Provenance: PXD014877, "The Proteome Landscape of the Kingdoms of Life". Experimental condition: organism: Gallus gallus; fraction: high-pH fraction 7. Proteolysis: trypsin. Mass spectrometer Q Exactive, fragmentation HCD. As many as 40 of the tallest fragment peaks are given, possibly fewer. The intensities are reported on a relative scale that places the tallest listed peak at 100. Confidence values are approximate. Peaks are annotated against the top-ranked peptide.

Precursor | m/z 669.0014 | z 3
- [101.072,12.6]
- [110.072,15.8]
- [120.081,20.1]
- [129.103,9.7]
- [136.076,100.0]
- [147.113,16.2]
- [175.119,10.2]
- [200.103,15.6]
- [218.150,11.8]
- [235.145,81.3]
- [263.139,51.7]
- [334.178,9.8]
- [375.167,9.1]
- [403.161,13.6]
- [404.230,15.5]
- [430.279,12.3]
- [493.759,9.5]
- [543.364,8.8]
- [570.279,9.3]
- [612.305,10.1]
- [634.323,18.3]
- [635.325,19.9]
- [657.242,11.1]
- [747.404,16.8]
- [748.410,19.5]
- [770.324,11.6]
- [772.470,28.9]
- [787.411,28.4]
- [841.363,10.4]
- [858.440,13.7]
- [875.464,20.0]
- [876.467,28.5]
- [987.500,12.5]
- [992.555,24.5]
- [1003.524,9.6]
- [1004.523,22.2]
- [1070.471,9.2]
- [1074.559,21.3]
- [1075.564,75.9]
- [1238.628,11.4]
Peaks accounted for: 175.119 [y1 +R], 430.279 [y4 +GVV], 543.364 [y5 +L], 772.470 [y8 +GTA], 992.555 [y10 +GY], 657.242 [b6], 770.324 [b7 +L], 841.363 [b8 +A], 1070.471 [b11 +TAG], 110.072 [immonium H], 136.076 [immonium Y]
Potential peptides:
1. HC(cam)NTGSLATAGYGTALGVVR, probability 90%
Mods: carbamidomethylation on C2
Chemical formula: C84H137N27O28S
Calculated mass: 2003.9847 Da
Mass error: -1.2 ppm
Explained intensity: 28%
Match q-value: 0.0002
Neutral mass: 2003.982 Da